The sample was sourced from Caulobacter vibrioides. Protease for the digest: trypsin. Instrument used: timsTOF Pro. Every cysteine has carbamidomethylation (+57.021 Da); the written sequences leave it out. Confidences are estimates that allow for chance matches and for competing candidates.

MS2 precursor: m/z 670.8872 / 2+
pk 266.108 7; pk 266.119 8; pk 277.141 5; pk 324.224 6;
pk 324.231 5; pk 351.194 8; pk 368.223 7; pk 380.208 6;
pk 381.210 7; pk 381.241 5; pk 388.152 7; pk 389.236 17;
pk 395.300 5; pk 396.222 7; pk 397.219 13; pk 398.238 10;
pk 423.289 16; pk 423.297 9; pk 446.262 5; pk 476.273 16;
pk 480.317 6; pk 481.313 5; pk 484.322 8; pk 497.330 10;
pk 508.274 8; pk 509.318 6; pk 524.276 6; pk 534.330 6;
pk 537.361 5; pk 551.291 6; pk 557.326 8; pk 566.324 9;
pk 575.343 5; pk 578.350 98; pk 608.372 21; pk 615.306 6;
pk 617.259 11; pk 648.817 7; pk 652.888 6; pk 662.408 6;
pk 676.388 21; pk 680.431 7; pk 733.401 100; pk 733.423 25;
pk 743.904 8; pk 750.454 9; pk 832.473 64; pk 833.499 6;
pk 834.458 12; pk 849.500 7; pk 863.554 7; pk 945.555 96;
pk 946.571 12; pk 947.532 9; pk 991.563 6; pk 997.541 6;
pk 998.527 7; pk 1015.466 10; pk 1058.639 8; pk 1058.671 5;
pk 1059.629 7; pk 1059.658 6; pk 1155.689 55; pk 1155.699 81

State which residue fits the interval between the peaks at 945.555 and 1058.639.
The difference is 113.084, which corresponds to leucine or isoleucine (L/I), residue mass 113.084.

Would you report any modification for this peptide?
No, nothing to report.

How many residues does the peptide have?
13 residues in total.

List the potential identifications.
GQPILVGTVSIEK
Confidence: 99%
Other contenders: nothing close

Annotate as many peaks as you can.
266.11  b3-NH3+
324.22  int. PIL
389.24  y3+
396.22  b4+
423.30  int. PILV
476.27  y4+
480.32  int. PILVG
557.33  y5-H2O+
575.34  y5+
578.35  y11++
608.37  b6+
676.39  y6+
733.40  y7+
832.47  y8+
945.56  y9+
1058.64  y10+
1155.70  y11+